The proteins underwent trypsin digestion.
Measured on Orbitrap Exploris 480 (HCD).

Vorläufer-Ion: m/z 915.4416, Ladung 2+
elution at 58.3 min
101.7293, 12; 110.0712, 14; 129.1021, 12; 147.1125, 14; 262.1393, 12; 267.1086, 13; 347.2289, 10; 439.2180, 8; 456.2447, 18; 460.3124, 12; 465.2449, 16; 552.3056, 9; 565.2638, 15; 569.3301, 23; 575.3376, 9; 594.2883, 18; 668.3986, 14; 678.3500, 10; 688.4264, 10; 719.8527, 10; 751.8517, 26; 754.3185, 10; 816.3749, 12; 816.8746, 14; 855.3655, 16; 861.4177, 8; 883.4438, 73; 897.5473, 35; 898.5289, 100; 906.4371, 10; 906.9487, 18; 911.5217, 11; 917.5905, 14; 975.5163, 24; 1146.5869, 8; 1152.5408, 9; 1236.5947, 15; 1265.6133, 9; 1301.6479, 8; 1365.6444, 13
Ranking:
#1 VVEHEC(cam)TPSILGM(ox)VDK [99%]
Modifications: carbamidomethylation on C6 and oxidation on M13
Calculated monoisotopic mass: 1828.8699 Da
Error: -0.7 ppm
Backbone bonds with an ion: 10 of 15
Protein match: Large ribosomal subunit protein uL30 (rpmD, A0A139L2S0)
Location: 45-60
Species: Bacteroides intestinalis
Order not fixed by the main ion series: P8-I10, G12-V14
Ions assigned: 883.4438: precursor-CH4SO^2+, 751.8517: y13^2+, 975.5163: y9, 594.2883: b5, 855.3655: b7, 465.2449: b4, 1236.5947: y11, 565.2638: y5, 147.1125: y1, 816.8746: y14^2+ isotope, 110.0712: immonium H, 1365.6444: y12, 129.1021: y1-H2O, 262.1393: y2, 816.3749: y14^2+, 911.5217: y9-CH4SO, 719.8527: y13-CH4SO^2+, 754.3185: b6, 678.3500: y6, 906.4371: precursor-H2O^2+, 1265.6133: b11, 1152.5408: b10